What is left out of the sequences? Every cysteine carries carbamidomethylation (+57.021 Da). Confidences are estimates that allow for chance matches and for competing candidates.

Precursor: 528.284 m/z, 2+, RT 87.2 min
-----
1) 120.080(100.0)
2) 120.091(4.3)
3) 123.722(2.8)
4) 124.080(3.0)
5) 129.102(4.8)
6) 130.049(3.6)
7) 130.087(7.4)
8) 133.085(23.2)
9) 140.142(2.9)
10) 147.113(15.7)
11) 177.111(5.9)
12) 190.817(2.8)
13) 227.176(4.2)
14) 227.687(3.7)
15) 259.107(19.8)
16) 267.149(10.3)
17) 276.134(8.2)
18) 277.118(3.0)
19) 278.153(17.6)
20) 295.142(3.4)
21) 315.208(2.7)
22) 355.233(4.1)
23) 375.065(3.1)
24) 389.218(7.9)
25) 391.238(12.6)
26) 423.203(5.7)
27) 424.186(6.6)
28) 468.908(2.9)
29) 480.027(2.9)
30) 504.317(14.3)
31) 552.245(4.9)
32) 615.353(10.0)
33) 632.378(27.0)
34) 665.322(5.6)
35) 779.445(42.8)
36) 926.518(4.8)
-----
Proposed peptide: [+42.0106]-SFFQLLMK
Confidence: 0.99
PTMs: acetylation on the N-terminus
Formula: C51H78N10O12S
Theoretical neutral mass: 1054.5521 Da
Matched intensity: 85%
Bond coverage: 7 of 7
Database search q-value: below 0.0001
Protein match: Normal mucosa of esophagus-specific gene 1 protein (NMES1, Q9C002)
Protein positions: 2-9
Residues whose order the peaks leave open: none
Peak identities:
- 120.08: immonium F
- 129.10: y1-H2O
- 130.05: b1
- 130.09: y1-NH3
- 147.11: y1
- 227.18: internal LL
- 259.11: b2-H2O
- 267.15: internal FF-CO
- 276.13: internal FQ
- 277.12: b2
- 278.15: y2
- 295.14: internal FF
- 355.23: internal QLL
- 389.22: internal FQL
- 391.24: y3
- 423.20: internal FFQ
- 424.19: b3
- 504.32: y4
- 552.25: b4
- 615.35: y5-NH3
- 632.38: y5
- 665.32: b5
- 779.45: y6
- 926.52: y7

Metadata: Sample organism: Homo sapiens. Recorded for this sample: material: colon biopsy tissue; clinical group: severe ulcerative colitis; treatment: none (no infliximab history). Proteins were digested with trypsin. Instrument = Orbitrap Exploris 480; fragmentation = HCD.